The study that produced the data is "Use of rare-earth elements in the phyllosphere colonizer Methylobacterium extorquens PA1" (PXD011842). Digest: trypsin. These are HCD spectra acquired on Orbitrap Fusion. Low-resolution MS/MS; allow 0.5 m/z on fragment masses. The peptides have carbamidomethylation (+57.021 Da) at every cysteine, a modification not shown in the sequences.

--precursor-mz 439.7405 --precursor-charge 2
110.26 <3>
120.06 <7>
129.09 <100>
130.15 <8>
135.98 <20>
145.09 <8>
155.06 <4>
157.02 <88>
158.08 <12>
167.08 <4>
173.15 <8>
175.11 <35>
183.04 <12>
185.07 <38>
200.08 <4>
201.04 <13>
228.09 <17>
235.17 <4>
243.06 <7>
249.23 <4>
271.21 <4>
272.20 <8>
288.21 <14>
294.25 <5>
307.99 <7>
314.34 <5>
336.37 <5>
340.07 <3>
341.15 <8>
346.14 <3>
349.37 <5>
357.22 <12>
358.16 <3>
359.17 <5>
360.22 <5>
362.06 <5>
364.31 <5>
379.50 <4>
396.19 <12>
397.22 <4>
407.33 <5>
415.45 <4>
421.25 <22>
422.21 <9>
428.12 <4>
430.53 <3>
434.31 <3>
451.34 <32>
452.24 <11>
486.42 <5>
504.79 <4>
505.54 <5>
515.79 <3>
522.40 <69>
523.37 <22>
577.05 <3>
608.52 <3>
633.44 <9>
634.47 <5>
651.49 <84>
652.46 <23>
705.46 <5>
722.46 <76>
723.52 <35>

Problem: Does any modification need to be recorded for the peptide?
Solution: Yes. Modification entry: carbamylation on the N-terminus.

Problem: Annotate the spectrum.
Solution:
y1 175.11
y2 288.21
y3 451.34
y4 522.40
y5 651.49
y6 722.46
b1 157.02
b2 228.09
b3 357.22
b4 428.12
y2-NH3 271.21
y3-NH3 434.31
y5-H2O 633.44
y6-NH3 705.46
a1 129.09
a2 200.08
Y immonium 135.98
b3 iso1 358.16
y3 iso1 452.24
y4 iso1 523.37
y5 iso1 652.46
y6 iso1 723.52

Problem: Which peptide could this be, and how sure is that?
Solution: (carb)-LAEAYLR [strong, 90%]

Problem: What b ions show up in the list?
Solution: b1, b2, b3 and b4.

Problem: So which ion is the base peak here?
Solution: m/z 129.09 is identified as a1, representing the first residue (L), charge 1+, minus CO.